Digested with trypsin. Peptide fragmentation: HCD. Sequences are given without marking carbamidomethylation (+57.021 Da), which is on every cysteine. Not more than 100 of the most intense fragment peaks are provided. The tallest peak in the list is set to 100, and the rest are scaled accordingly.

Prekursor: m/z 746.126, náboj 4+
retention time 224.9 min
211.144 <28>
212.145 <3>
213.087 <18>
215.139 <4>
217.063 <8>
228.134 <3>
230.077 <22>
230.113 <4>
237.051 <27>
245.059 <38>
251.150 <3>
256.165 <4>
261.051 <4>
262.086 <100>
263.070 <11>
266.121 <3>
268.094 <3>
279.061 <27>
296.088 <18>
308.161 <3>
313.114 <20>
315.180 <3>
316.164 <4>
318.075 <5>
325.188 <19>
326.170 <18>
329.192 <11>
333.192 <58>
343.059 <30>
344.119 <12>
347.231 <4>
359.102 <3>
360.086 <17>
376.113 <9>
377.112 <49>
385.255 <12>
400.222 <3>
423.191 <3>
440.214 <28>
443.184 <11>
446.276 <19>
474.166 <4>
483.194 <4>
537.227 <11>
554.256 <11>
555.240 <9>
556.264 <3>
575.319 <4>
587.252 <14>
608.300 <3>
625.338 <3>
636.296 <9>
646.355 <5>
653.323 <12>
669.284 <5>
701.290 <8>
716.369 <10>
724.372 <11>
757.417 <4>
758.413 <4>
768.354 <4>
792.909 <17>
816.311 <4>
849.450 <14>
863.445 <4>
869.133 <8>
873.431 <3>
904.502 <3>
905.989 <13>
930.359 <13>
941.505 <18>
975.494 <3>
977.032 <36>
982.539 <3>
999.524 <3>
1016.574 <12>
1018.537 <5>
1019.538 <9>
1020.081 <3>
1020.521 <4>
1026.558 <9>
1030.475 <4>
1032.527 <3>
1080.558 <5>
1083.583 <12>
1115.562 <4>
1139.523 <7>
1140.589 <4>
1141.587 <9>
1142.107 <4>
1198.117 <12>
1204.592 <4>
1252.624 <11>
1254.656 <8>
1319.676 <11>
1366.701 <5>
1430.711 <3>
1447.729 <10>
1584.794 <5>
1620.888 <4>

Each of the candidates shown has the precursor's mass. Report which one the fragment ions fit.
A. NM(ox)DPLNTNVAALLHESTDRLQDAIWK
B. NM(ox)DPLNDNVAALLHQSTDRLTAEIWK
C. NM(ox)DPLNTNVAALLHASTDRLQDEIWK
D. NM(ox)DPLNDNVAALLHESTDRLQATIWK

B, sequence NM(ox)DPLNDNVAALLHQSTDRLTAEIWK. The counts of b and y ions that match are 10 for A, 26 for B, 11 for C and 22 for D.

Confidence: 0.99
Fragment assignments: 333.192 y2 | 446.276 y3 | 575.319 y4 | 646.355 y5 | 1016.574 y8 | 1319.676 y11 | 1447.729 y12 | 724.372 y12++ | 1584.794 y13 | 792.909 y13++ | 849.450 y14++ | 905.989 y15++ | 941.505 y16++ | 977.032 y17++ | 1026.558 y18++ | 1083.583 y19++ | 1198.117 y21++ | 1254.656 y22++ | 869.133 y23+++ | 262.086 b2 | 377.112 b3 | 474.166 b4 | 587.252 b5 | 701.290 b6 | 816.311 b7 | 930.359 b8 | 315.180 y2-H2O | 316.164 y2-NH3 | 1430.711 y12-NH3 | 245.059 b2-NH3 | 313.114 b3-CH4SO | 359.102 b3-H2O | 360.086 b3-NH3 | 211.144 PL internal | 213.087 DP internal | 215.139 LT internal | 228.134 LN internal | 230.077 ND internal | 251.150 LH internal | 256.165 AAL internal | 263.070 M(ox)D internal | 266.121 HQ internal | 325.188 PLN internal | 326.170 DPL internal | 344.119 NDN internal | 440.214 DPLN internal | 443.184 NDNV internal | 554.256 PLNDN internal | 653.323 PLNDNV internal